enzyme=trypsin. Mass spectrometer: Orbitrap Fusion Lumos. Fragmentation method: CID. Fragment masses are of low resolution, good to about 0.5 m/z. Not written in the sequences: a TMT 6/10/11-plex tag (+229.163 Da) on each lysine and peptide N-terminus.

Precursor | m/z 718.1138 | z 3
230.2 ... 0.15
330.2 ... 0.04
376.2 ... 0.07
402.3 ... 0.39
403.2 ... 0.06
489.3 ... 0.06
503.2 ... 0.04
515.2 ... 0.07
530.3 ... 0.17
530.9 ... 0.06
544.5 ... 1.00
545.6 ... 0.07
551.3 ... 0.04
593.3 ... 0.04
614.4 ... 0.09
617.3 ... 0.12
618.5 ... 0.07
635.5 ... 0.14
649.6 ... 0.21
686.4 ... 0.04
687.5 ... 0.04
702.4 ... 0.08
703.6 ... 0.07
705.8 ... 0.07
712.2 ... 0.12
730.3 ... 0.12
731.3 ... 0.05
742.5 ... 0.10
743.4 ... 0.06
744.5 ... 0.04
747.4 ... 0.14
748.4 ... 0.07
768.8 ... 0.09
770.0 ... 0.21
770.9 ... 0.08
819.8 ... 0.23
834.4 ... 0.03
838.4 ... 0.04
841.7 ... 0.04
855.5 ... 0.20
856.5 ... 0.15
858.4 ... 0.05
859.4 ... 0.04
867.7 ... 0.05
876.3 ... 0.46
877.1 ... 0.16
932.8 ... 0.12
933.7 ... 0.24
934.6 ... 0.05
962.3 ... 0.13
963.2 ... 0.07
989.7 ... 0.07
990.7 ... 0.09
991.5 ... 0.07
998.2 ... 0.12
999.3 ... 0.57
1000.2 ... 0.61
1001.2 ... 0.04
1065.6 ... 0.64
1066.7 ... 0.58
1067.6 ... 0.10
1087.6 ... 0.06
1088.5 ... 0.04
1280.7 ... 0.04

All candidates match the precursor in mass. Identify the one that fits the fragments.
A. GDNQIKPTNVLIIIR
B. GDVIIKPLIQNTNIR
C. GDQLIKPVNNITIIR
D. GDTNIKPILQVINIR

Result: D, GDTNIKPILQVINIR.

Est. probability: 99%
Marked peaks: 544.5: b6++; 1065.6: y9; 876.3: y13++ or b12++; 402.3: y3 or b2; 933.7: y14++; 819.8: b11++; 770.0: b10++; 649.6: b8++; 855.5: y7; 617.3: b4; 730.3: b5; 742.5: y6; 768.8: y11++; 614.4: y5; 702.4: a5; 705.8: b9++; 989.7: b14++; 515.2: y4; 743.4: y6 isotope; 1087.6: b6; 731.3: b5 isotope; 503.2: b3; 1280.7: b8-NH3; 1088.5: b6 isotope